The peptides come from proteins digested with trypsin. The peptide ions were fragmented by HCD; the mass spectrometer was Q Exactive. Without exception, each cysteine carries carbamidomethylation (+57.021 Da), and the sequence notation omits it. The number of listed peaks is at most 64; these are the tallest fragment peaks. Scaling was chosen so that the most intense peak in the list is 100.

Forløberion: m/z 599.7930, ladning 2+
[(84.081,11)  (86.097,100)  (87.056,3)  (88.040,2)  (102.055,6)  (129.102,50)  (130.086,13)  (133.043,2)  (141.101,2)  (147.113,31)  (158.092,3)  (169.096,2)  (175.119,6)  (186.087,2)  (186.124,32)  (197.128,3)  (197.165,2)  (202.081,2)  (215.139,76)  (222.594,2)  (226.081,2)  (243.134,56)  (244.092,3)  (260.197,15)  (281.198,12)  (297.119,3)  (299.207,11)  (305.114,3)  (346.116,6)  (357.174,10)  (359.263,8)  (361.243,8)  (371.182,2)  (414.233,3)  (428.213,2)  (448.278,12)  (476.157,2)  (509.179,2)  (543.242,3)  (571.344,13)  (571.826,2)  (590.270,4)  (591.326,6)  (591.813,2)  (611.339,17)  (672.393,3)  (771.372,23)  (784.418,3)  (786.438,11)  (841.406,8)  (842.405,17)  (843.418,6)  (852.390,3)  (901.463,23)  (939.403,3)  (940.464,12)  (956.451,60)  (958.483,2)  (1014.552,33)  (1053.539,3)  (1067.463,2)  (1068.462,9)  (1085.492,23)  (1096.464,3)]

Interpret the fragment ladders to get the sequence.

Precursor neutral mass is 1197.571 Da (m/z 599.7930, charge state 2+).

y ladder from the C-terminus, baseline water + proton = 19.018:
y1 147.113: +128.095 = K
y2 260.197: +113.084 = L/I
y3 361.243: +101.046 = T
y4 448.278: +87.035 = S
y5 611.339: +163.061 = Y
y6 771.372: +160.033 = C(+57.02)
y7 842.405: +71.033 = A
y8 956.451: +114.046 = N
y9 1085.492: +129.041 = E
Delta (MH+ - last y): 113.09 = L/I

Stepping through the b ions from the N-terminus, beginning from a proton (1.007):
b2 243.134: +242.127 = perhaps E + L/I, or K + N (order unknown)
b3 357.174: +114.040 = N
b4 428.213: +71.039 = A

This spectrum was matched to IENACYSTIK, which has a computed mass of 1197.570 Da. The mass differences alone cannot distinguish L from I.

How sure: 99%
Labelled peaks: [(84.081, "Imm-K-NH3"), (86.097, "Imm-L/I"), (87.056, "Imm-N"), (102.055, "Imm-E"), (129.102, "y(1)-H2O"), (130.086, "y(1)-NH3"), (133.043, "Imm-C(cam)"), (147.113, "y(1)"), (158.092, "int. NA-CO"), (186.087, "int. NA"), (215.139, "a(2)"), (226.081, "int. EN-H2O"), (243.134, "b(2)"), (244.092, "int. EN"), (260.197, "y(2)"), (346.116, "int. NAC"), (357.174, "b(3)"), (361.243, "y(3)"), (428.213, "b(4)"), (448.278, "y(4)"), (509.179, "int. NACY"), (543.242, "y(9)²⁺"), (611.339, "y(5)"), (771.372, "y(6)"), (842.405, "y(7)"), (956.451, "y(8)"), (1068.462, "y(9)-NH3"), (1085.492, "y(9)")]
Probably co-isolated: GKLDNTPDVIK/2 at m/z 600.34, with b(2) 186.124, b(3) 299.207, y(3) 359.263, b(4) 414.233, y(5) 571.344, y(6) 672.393, y(7) 786.438, b(8) 841.406, y(8) 901.463, y(9) 1014.552